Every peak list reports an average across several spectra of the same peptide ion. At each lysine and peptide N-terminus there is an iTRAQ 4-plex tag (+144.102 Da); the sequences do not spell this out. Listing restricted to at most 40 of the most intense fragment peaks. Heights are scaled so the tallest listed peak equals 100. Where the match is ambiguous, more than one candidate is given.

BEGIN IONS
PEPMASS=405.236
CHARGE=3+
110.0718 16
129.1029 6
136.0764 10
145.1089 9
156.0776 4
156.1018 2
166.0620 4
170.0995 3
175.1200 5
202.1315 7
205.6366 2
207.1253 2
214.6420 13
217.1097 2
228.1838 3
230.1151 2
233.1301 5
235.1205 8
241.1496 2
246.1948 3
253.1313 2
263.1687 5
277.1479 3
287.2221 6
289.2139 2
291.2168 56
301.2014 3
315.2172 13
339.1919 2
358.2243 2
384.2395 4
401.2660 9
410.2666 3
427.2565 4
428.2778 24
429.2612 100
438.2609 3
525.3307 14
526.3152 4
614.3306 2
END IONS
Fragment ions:
291.2168  y1
428.2778  y2
214.6420  y2(2+)
525.3307  y3
263.1687  y3(2+)
202.1315  b1
315.2172  b2
429.2612  b3
526.3152  b4
410.2666  y2-H2O
287.2221  a2
401.2660  a3
207.1253  int PH-CO
235.1205  int PH
110.0718  imm. H
136.0764  imm. Y
145.1089  intact tag
Candidate sequences:
#1 GINPYPHK: almost certain, 99%
Mods: only the fixed ones
Molecular formula: C51[13C]6H88N14[15N]2O13
Intensity explained: 81%
Stretches of unproven order: none

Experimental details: The sample was sourced from Plasmodium falciparum. These are HCD spectra.